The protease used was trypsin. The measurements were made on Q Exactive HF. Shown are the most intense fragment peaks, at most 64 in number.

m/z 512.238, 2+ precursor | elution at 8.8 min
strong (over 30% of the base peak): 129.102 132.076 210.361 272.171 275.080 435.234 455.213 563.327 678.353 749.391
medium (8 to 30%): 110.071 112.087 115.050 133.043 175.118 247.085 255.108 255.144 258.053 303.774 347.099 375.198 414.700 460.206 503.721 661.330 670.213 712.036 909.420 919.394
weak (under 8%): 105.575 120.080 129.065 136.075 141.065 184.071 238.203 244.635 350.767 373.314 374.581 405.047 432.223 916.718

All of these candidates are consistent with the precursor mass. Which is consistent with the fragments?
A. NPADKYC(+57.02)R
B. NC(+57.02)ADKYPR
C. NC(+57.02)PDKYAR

Option B: NC(+57.02)ADKYPR. Matched b and y ion counts: 3 for A, 10 for B and 6 for C.

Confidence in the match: 99%
Annotated peaks: 175.118 y1, 272.171 y2, 435.234 y3, 563.327 y4, 678.353 y5, 749.391 y6, 375.198 y6^2+, 909.420 y7, 455.213 y7^2+, 275.080 b2, 255.144 y2-17, 661.330 y5-17, 258.053 b2-17, 247.085 a2, 503.721 prec-17^2+, 347.099 internal-C(+57.02)AD, 112.087 imm. R-17, 133.043 imm. C(cam), 136.075 imm. Y